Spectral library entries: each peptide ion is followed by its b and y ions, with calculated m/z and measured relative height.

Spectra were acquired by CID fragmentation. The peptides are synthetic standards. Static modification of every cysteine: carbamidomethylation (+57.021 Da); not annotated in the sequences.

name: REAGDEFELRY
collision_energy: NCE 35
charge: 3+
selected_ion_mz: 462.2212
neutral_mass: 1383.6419
ms2:
  182.0812: 35  # y1
  286.1510: 1  # b2
  290.6581: 5  # y4 2+
  329.6432: 6  # b6 2+
  338.1823: 8  # y2
  357.1881: 3  # b3
  364.1923: 18  # y5 2+
  403.1774: 19  # b7 2+
  414.2096: 1  # b4
  428.7136: 1  # y6 2+
  451.2664: 39  # y3
  467.6987: 11  # b8 2+
  524.2407: 11  # b9 2+
  529.2365: 7  # b5
  580.3090: 36  # y4
  602.2913: 100  # b10 2+
  658.2791: 31  # b6
  727.3774: 8  # y5
  805.3475: 6  # b7

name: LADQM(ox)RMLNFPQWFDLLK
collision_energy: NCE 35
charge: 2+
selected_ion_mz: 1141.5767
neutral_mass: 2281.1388
ms2:
  373.2809: 9  # y3
  545.2626: 18  # b9 2+
  635.3763: 18  # y5
  731.3505: 9  # b6
  821.4556: 27  # y6
  824.3922: 9  # b13 2+
  955.4398: 18  # b15 2+
  975.4750: 36  # b8
  992.0026: 73  # y15 2+
  1011.9819: 18  # b16 2+
  1046.5669: 100  # y8
  1049.5161: 27  # y16 2+
  1068.5239: 18  # b17 2+
  1085.0347: 18  # y17 2+
  1089.5179: 45  # b9
  1193.6354: 27  # y9
  1236.5864: 100  # b10
  1307.6783: 18  # y10
  1461.6978: 18  # b12
  1647.7770: 9  # b13
  1794.8455: 9  # b14
  1909.8724: 27  # b15

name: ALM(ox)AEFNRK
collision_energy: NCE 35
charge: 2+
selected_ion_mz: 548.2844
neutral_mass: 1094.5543
ms2:
  185.1284: 6  # b2
  303.2139: 5  # y2
  332.1638: 12  # b3
  382.7061: 4  # y6 2+
  403.2010: 6  # b4
  417.2568: 14  # y3
  456.2238: 100  # y7 2+
  475.2317: 3  # b8 2+
  512.7659: 19  # y8 2+
  532.2436: 12  # b5
  564.3253: 46  # y4
  679.3120: 3  # b6
  693.3679: 30  # y5
  764.4050: 60  # y6
  911.4404: 17  # y7
  949.4560: 9  # b8

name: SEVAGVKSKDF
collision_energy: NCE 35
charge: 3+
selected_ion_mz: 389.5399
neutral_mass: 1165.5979
ms2:
  217.0819: 13  # b2
  316.1503: 1  # b3
  426.2347: 11  # y8 2+
  475.7689: 100  # y9 2+
  501.2667: 1  # b10 2+
  540.2902: 9  # y10 2+

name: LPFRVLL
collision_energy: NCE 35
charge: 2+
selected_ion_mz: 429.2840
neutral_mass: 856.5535
ms2:
  132.1019: 2  # y1
  211.1441: 6  # b2
  245.1860: 3  # y2
  307.1947: 4  # b5 2+
  324.2156: 1  # y5 2+
  363.7367: 30  # b6 2+
  372.7420: 100  # y6 2+
  500.3555: 3  # y4
  514.3137: 2  # b4
  613.3820: 7  # b5
  647.4239: 22  # y5
  726.4661: 14  # b6
  744.4767: 14  # y6

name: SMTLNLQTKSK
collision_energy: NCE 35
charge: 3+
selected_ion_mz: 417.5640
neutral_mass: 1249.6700
ms2:
  219.0798: 8  # b2
  320.1275: 1  # b3
  409.7402: 2  # y7 2+
  466.2822: 7  # y8 2+
  516.8060: 100  # y9 2+
  582.3263: 1  # y10 2+

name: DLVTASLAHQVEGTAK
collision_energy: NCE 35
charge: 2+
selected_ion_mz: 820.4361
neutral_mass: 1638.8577
ms2:
  319.1976: 2  # y3
  328.1867: 7  # b3
  376.2191: 21  # y4
  429.2344: 7  # b4
  435.2274: 2  # y8 2+
  454.7455: 4  # b9 2+
  470.7460: 4  # y9 2+
  500.2715: 5  # b5
  505.2617: 19  # y5
  518.7747: 1  # b10 2+
  527.2880: 3  # y10 2+
  568.3090: 4  # b11 2+
  570.8040: 11  # y11 2+
  587.3035: 8  # b6
  604.3301: 19  # y6
  606.3226: 11  # y12 2+
  632.8303: 5  # b12 2+
  656.8464: 65  # y13 2+
  661.3409: 3  # b13 2+
  700.3876: 4  # b7
  706.3806: 39  # y14 2+
  711.8648: 2  # b14 2+
  732.3887: 30  # y7
  747.3834: 5  # b15 2+
  762.9227: 34  # y15 2+
  771.4247: 10  # b8
  869.4476: 97  # y8
  908.4836: 18  # b9
  940.4847: 100  # y9
  1036.5422: 22  # b10
  1053.5687: 39  # y10
  1135.6106: 32  # b11
  1140.6007: 74  # y11
  1211.6378: 32  # y12
  1264.6532: 35  # b12
  1312.6855: 38  # y13
  1321.6747: 5  # b13
  1411.7540: 3  # y14
  1422.7223: 7  # b14
  1493.7594: 11  # b15

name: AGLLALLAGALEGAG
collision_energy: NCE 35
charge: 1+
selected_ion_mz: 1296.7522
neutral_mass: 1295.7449
ms2:
  539.3552: 2  # b6
  645.3203: 2  # y8
  652.4392: 5  # b7
  723.4763: 11  # b8
  758.4043: 2  # y9
  780.4978: 11  # b9
  851.5349: 44  # b10
  964.6190: 36  # b11
  1093.6616: 60  # b12
  1150.6830: 50  # b13
  1221.7201: 100  # b14

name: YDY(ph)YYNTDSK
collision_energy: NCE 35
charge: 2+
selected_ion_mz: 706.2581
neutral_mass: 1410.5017
ms2:
  234.1448: 19  # y2
  279.0975: 23  # b2
  349.1718: 11  # y3
  450.2195: 24  # y4
  522.1272: 66  # b3
  564.2624: 70  # y5
  567.2130: 6  # y8 2+
  624.7264: 13  # y9 2+
  685.1906: 46  # b4
  727.3257: 74  # y6
  848.2538: 22  # b5
  890.3890: 69  # y7
  962.2968: 15  # b6
  1063.3445: 5  # b7
  1133.4187: 100  # y8
  1178.3715: 25  # b8
  1248.4457: 23  # y9
  1265.4034: 3  # b9

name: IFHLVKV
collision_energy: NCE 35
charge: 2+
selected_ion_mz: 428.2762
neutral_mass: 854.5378
ms2:
  246.1812: 17  # y2
  261.1598: 22  # b2
  298.2000: 100  # y5 2+
  345.2496: 15  # y3
  369.7367: 95  # b6 2+
  371.7342: 36  # y6 2+
  398.2187: 32  # b3
  458.3337: 27  # y4
  511.3027: 17  # b4
  595.3926: 94  # y5
  610.3712: 56  # b5
  738.4661: 11  # b6
  742.4610: 12  # y6